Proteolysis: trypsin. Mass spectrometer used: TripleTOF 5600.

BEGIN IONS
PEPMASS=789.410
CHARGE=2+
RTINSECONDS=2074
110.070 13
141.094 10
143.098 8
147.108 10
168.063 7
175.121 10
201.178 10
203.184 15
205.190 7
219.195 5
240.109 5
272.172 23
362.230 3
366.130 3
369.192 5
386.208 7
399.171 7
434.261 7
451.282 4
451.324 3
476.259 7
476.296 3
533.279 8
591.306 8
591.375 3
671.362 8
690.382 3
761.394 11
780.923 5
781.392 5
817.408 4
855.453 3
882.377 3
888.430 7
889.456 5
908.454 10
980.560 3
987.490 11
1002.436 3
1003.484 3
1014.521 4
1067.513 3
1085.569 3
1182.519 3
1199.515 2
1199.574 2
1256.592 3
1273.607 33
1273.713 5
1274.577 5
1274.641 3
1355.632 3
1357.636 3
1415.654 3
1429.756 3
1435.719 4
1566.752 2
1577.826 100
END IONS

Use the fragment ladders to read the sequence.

The precursor has m/z 789.410 and charge 2+, which gives a neutral mass of 1576.805 Da.

y series, C-terminal residue first, counted from water plus a proton (19.018):
y1 175.121: +156.103 = R
y2 272.172: +97.051 = P
y3 386.208: +114.036 = N
y4 533.279: +147.071 = F
y6 817.408: +284.129 = a mass that would fit F + H
y7 888.430: +71.022 = A
Gap from the last y ion to MH+: 689.38 = an open gap

b series, read from the N-terminus, starting from a proton (1.007):
b1 362.230: +361.223 = G with the terminal +304.21
b3 591.306: +229.076 = a mass that would fit D + N
b4 690.382: +99.076 = V

Partial sequence: [iTRAQ8plex]-G<229.076>VA<284.129>FNPR.

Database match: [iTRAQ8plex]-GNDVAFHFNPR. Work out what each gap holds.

229.076 Da is ND, whose residues add up to 229.070.
284.129 Da is FH, whose residues add up to 284.127.
Whole peptide: calculated 1576.805 Da, measured 1576.805.

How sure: 0.99
Marked peaks:
y2: 272.172
Imm-H: 110.070
y1: 175.121
b3: 591.306
y4: 533.279
y3: 386.208
y7: 888.430
y3-NH3: 369.192
y6: 817.408
b4: 690.382
b1: 362.230
y10-NH3: 1199.574